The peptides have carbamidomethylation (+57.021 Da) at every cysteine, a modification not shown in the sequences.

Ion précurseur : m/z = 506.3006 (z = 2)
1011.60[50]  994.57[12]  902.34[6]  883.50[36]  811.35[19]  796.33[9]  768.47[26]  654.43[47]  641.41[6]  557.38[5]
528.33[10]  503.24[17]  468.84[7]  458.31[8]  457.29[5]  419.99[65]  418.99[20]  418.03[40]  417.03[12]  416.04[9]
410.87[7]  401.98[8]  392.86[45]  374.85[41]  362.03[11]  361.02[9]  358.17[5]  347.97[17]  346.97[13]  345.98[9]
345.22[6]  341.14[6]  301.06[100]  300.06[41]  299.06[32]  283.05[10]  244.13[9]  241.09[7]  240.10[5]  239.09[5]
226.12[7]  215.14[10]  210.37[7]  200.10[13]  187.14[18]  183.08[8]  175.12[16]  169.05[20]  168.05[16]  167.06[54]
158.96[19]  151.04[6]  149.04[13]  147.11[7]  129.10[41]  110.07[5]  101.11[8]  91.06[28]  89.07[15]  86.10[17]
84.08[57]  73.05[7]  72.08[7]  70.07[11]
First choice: KDNPVIAVR
P(correct): 0.99
Other candidates: none found
Elemental formula: C44H78N14O13 | Explained intensity: 26% | Backbone bonds with an ion: 7 of 8 | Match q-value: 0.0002 | Protein: Adenylosuccinate synthetase (purA, A0A060HL88) | Neutral mass: 1010.587 Da
Interpreted peaks:
| m/z | ion |
|---|---|
| 70.07 | imm. P |
| 72.08 | imm. V |
| 84.08 | imm. K-NH3 |
| 86.10 | imm. L/I |
| 101.11 | a1 |
| 175.12 | y1 |
| 226.12 | b2-H2O |
| 244.13 | b2 |
| 341.14 | b3-NH3 |
| 345.22 | y3 |
| 358.17 | b3 |
| 458.31 | y4 |
| 557.38 | y5 |
| 654.43 | y6 |
| 768.47 | y7 |
| 883.50 | y8 |
| 1011.60 | p |

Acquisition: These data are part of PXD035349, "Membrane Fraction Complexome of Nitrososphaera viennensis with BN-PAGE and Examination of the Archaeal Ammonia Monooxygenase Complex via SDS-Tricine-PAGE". The biological source of the sample is Nitrososphaera viennensis EN76. Sample conditions: strain: EN76; material: membrane fraction; medium: freshwater medium with ammonium chloride and pyruvate; setting: continuous bioreactor culture; extract: n-dodecyl-beta-D-maltoside solubilised membrane proteins, gel bands. Digest: trypsin. The instrument used was Q Exactive HF. Charge deconvolution was applied to those fragments whose charge was readable.